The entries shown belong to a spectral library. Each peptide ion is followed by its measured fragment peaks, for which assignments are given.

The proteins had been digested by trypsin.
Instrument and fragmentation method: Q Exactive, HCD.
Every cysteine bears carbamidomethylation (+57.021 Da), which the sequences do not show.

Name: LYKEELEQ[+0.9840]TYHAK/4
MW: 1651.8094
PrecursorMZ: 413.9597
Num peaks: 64
183.149 11
201.123 10 y2-NH3
209.104 15
211.144 5
215.139 8
218.150 10 y2
226.119 4
231.098 7
240.134 6
241.081 5
243.133 7
249.160 6 a2
257.653 19
259.092 8
269.126 4
271.122 7
272.106 7
287.134 5
289.133 10
292.165 7
301.128 11
304.161 16
335.126 4
336.121 5
355.208 23 y3
372.168 7
374.154 5
382.660 10
383.160 100
383.657 72
384.651 30
385.146 4
388.200 12
395.204 6
402.177 10
404.171 10
404.667 10
405.661 7
417.246 31
421.208 7
421.695 6
430.700 12
479.226 9 b11+++
485.215 5
487.243 14
497.270 6
500.272 5
503.226 6
513.209 6
514.299 61
518.272 13 y4
550.250 6
558.266 5
585.339 5
619.320 15 y5
663.337 6 b5
685.351 7
730.354 9 y6-H2O
748.365 9 y6
841.379 5
842.381 5
859.396 5 y7-H2O
860.394 6
877.409 5 y7
Match confidence: 99%